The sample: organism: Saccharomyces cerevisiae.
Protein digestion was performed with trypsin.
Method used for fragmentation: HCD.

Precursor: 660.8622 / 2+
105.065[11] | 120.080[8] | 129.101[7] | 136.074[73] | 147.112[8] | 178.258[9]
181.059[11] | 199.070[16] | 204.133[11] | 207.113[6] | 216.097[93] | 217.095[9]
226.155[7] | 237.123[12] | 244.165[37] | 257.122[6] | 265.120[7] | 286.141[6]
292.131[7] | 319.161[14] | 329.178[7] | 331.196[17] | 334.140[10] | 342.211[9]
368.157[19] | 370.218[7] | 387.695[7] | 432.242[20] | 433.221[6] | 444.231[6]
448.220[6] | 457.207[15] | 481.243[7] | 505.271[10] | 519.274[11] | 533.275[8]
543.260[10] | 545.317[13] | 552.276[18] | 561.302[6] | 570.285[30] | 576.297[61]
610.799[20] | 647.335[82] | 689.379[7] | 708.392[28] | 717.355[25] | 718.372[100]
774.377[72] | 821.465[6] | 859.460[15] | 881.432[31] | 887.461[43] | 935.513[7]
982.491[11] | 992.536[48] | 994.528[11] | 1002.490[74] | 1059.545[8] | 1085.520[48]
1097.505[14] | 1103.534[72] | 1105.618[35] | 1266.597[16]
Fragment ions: 147.112: y1 +K | 204.133: y2 +G | 319.161: y3 +N[+0.9840] | 432.242: y4 +L | 708.392: y6 +YL | 821.465: y7 +I | 935.513: y8 +N | 992.536: y9 +G | 1105.618: y10 +I | 216.097: b2 +SQ | 329.178: b3 +I | 129.101: y1-H2O | 199.070: b2-NH3 | 136.074: immonium Y
Best hit: SQIGNIYLLN[+0.9840]GK
Confidence in the match: 0.99
Lower-ranked matches: none found
PTMs: deamidation on N10 | Molecular formula: C59H97N15O19 | Monoisotopic mass: 1319.7085 Da | Explained intensity: 26% | Neutral mass: 1319.710 Da | Order not shown by the fragments: S1-Q2, Y7-L8